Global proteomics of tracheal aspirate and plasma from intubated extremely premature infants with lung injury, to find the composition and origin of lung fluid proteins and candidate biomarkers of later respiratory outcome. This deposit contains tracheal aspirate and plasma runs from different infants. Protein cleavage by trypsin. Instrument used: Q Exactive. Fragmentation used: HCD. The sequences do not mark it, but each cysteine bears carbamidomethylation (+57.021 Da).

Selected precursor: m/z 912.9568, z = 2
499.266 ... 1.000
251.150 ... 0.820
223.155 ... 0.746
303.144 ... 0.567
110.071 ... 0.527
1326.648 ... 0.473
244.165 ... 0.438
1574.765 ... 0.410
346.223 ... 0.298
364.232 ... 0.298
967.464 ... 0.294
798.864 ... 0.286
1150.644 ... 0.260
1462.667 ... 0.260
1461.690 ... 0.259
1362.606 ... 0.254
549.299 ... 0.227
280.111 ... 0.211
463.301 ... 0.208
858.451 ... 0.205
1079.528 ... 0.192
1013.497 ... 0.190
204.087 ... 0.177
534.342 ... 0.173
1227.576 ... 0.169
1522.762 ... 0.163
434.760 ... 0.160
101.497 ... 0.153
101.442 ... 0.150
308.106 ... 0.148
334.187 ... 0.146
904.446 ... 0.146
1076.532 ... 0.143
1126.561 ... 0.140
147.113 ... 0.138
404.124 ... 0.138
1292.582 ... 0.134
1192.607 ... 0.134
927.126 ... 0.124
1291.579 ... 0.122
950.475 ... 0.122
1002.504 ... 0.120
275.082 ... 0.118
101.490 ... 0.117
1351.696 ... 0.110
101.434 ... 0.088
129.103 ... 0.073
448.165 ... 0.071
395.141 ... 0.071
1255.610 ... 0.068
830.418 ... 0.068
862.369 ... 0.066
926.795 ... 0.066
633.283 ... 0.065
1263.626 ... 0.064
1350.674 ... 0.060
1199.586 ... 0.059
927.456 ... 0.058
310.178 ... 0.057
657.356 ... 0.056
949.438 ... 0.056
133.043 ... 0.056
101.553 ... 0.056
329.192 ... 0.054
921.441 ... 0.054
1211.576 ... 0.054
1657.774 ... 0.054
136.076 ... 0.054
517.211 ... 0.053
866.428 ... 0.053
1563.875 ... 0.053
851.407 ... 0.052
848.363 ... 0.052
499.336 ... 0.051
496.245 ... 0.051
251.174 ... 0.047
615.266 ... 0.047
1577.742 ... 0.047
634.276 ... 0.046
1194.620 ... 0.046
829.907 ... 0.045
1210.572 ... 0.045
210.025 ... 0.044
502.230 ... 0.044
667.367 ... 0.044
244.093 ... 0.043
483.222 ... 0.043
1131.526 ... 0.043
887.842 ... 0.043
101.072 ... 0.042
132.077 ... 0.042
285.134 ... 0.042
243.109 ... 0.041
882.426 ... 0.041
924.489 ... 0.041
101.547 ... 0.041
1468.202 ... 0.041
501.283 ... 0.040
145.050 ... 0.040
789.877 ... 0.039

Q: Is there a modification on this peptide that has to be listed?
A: Modifications to report: none.

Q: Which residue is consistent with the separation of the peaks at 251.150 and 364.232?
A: The residue matching the gap of 113.082 is leucine or isoleucine (L/I), residue mass 113.084.

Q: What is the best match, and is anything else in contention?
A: HIIVACEGSPYVPVHF
Reliability: almost certain
Other candidates: nothing close

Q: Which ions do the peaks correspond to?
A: 303.144 y2 | 499.266 y4 | 858.451 y7 | 1002.504 y9 | 1291.579 y11 | 1362.606 y12 | 1461.690 y13 | 1574.765 y14 | 251.150 b2 | 364.232 b3 | 463.301 b4 | 534.342 b5 | 967.464 b9 | 1227.576 b11 | 1326.648 b12 | 1522.762 b14 | 830.418 b15^2+ | 285.134 y2-18 | 346.223 b3-18 | 223.155 a2 | 1199.586 a11 | 904.446 precursor-17^2+ | 334.187 internal PVH | 110.071 immonium H | 133.043 immonium C(cam) | 136.076 immonium Y | 1292.582 y11 isotope

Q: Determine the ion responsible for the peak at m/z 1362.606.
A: m/z 1362.606 is labelled y12, which refers to the last 12 residues (ACEGSPYVPVHF), charge 1+.

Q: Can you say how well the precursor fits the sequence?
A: The calculated m/z equals 912.9587; accordingly, the error equals -2.1 ppm.

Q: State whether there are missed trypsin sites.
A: No site was missed.